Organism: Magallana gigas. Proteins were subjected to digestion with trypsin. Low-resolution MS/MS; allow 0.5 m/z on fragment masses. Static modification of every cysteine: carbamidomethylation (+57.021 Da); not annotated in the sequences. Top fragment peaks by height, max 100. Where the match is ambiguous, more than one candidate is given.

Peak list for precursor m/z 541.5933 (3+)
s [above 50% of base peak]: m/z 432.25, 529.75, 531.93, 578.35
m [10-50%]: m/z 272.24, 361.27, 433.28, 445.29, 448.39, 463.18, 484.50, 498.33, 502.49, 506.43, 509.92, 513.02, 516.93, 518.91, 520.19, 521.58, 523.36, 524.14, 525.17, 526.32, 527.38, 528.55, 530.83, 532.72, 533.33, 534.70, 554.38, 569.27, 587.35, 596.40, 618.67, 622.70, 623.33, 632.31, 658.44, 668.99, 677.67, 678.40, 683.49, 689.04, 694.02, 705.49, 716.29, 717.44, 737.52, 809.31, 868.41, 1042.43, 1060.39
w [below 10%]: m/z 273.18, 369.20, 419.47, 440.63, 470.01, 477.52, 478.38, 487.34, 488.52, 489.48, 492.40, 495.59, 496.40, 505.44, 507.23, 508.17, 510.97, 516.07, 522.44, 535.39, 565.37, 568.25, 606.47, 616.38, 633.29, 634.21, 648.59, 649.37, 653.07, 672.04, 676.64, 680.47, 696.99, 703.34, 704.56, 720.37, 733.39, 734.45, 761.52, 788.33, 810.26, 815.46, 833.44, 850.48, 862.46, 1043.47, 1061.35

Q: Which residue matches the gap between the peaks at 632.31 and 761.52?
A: Between the peaks lies a gap of 129.21, matching glutamate (E), for which the residue mass is 129.04.

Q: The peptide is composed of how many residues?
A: Peptide length = 14 residues.

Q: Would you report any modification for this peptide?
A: None to report.

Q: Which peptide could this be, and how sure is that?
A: EQEEAFKESLAADR
ID confidence: secure, 99%
Other candidates: none in contention

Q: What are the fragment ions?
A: y4 = 432.25, y3 = 361.27, y9²⁺ = 518.91, y12²⁺ = 683.49, b5 = 587.35, y8²⁺ = 445.29, y10²⁺ = 554.38, y6 = 632.31, y4 13C = 433.28, b5-H2O = 569.27, b10²⁺ = 596.40, b4-H2O = 498.33, b7 = 862.46, b3-H2O = 369.20, y7 = 761.52, y6 13C = 633.29

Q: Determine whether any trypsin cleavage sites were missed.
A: Yes: after K7 (1 in all).

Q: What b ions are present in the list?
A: b5, b7 and b10.

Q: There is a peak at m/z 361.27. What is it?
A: The peak at m/z 361.27 is assigned to y3, which represents the last 3 residues (ADR), charge 1+.